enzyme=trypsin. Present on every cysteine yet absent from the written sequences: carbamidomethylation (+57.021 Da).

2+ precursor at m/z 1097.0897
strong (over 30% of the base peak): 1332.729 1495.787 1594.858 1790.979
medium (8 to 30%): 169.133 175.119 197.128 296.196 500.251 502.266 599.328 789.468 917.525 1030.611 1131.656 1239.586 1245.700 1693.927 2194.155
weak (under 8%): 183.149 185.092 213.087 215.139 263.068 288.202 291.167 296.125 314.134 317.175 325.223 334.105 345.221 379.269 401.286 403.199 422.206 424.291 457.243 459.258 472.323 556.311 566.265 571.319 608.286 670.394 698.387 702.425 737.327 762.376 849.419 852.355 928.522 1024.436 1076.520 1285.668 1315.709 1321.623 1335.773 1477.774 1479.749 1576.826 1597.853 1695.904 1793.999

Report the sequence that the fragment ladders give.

Converting the precursor at m/z 1097.0897 (2+) to neutral mass gives 2192.165 Da.

Reading the y ions from the C-terminus, with water plus a proton (19.018) as the start:
y1 175.119: +156.101 = R
y2 288.202: +113.083 = L/I
y3 401.286: +113.084 = L/I
y4 472.323: +71.037 = A
y6 702.425: +230.102 = possibly E + T, or M + V
y7 789.468: +87.043 = S
y8 917.525: +128.057 = Q
y9 1030.611: +113.086 = L/I
y10 1131.656: +101.045 = T
y11 1245.700: +114.044 = N
y12 1332.729: +87.029 = S
y13 1495.787: +163.058 = Y
y14 1594.858: +99.071 = V
y15 1693.927: +99.069 = V
y16 1790.979: +97.052 = P
Intact peptide (MH+) less the final y ion: 402.19 = a gap of unknown composition

b series, N-terminal residue first, counted from a proton (1.007):
b? 403.199: +402.192 = a gap of unknown composition
b? 500.251: +97.052 = P
b? 698.387: +198.136 = tentatively V + V

So far the sequence reads {402.192}PVVYSNTLQS{230.102}ALLR, with masses in place of the unread parts. L = Leu or Ile.

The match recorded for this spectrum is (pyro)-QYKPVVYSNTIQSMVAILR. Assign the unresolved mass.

(pyro)-QYK weighs 402.190, for the gap of 402.192.
MV weighs 230.109, for the gap of 230.102.
Peptide mass: 2192.166 Da (calculated).

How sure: high, 99%
Fragment annotation: 169.13 [internal-PV-CO], 175.12 [y1], 197.13 [internal-PV], 215.14 [internal-TI], 288.20 [y2], 296.20 [internal-PVV], 325.22 [internal-KPV], 401.29 [y3], 403.20 [b3], 424.29 [internal-KPVV], 457.24 [internal-NTIQ], 459.26 [internal-PVVY], 472.32 [y4], 500.25 [b4], 670.39 [a6], 698.39 [b6], 702.43 [y6], 789.47 [y7], 917.53 [y8], 1030.61 [y9], 1131.66 [y10], 1245.70 [y11], 1315.71 [y12-NH3], 1332.73 [y12], 1477.77 [y13-H2O], 1495.79 [y13], 1594.86 [y14], 1693.93 [y15], 1790.98 [y16]